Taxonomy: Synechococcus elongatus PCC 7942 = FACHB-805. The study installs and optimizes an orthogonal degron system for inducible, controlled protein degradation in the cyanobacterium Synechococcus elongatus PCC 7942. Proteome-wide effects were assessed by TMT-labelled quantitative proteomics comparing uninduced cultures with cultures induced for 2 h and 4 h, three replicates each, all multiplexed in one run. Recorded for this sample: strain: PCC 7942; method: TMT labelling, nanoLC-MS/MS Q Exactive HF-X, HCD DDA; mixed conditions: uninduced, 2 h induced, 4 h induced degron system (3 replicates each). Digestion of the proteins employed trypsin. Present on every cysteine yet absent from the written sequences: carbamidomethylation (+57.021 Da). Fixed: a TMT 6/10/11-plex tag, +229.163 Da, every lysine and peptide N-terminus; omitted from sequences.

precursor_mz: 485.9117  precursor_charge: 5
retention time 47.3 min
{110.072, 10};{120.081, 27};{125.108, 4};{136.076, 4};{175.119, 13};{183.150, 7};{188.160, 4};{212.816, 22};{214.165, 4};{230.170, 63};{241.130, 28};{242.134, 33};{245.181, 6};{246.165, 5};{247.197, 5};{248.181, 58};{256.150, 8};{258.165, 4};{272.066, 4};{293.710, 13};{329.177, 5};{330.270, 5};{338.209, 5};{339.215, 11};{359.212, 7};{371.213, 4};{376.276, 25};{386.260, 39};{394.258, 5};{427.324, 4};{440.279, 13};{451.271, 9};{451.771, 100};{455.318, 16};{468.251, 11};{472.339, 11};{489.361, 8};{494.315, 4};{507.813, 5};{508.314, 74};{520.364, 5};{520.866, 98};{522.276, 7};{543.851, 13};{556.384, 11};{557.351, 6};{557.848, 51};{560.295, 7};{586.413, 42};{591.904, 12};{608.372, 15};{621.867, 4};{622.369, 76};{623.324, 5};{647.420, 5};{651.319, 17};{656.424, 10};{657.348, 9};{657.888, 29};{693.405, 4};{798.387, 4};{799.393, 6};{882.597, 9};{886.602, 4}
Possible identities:
1. EAKDLVEAAPKPIK - 0.99
Modifications: only the fixed ones | Theoretical neutral mass: 2424.5127 Da | Error: +3.9 ppm | Intensity explained: 59% | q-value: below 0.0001 | Protein's organism: Synechococcus elongatus | Precursor neutral mass: 2424.522 Da | Order not shown by the fragments: A2-K3
Annotation: 230.170 tag ion; 245.181 y2(2+); 293.710 y3(2+); 359.212 b1; 376.276 y1; 394.258 b3(2+); 427.324 internal PK-28; 451.771 b4(2+); 455.318 internal PK; 472.339 y4(2+); 489.361 y2; 508.314 b5(2+); 520.866 y5(2+); 556.384 y6(2+); 557.848 b6(2+); 586.413 y3; 591.904 y7(2+); 622.369 b7(2+); 647.420 y8-18(2+); 656.424 y8(2+); 657.888 b8(2+); 693.405 b9(2+)